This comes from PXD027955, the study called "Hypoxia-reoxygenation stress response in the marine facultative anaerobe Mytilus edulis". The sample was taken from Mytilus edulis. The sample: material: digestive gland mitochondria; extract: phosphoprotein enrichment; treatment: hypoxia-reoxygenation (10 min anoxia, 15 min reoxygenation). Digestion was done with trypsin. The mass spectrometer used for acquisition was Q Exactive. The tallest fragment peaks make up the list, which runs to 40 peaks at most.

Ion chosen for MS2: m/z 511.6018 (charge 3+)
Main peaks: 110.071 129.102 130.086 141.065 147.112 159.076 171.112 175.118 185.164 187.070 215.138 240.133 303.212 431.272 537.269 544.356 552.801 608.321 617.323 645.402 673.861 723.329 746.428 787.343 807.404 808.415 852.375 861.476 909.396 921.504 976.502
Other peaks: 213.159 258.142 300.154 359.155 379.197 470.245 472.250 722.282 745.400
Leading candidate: DALEKDDTTIQKR 0.99
Modified residues: none | Theoretical neutral mass: 1531.7842 Da | Precursor error: -0.4 ppm | Intensity explained: 56% | Precursor neutral mass: 1531.784 Da | Order taken from the database: D1-A2
Labelled peaks:
  159.076 a2
  175.118 y1
  187.070 b2
  215.138 internal TI
  240.133 internal EK-H2O
  258.142 internal EK
  300.154 b3
  303.212 y2
  359.155 internal KDD
  431.272 y3
  544.356 y4
  552.801 y9^2
  608.321 y10-H2O^2
  617.323 y10^2
  645.402 y5
  673.861 y11^2
  787.343 b7
  861.476 y7
  976.502 y8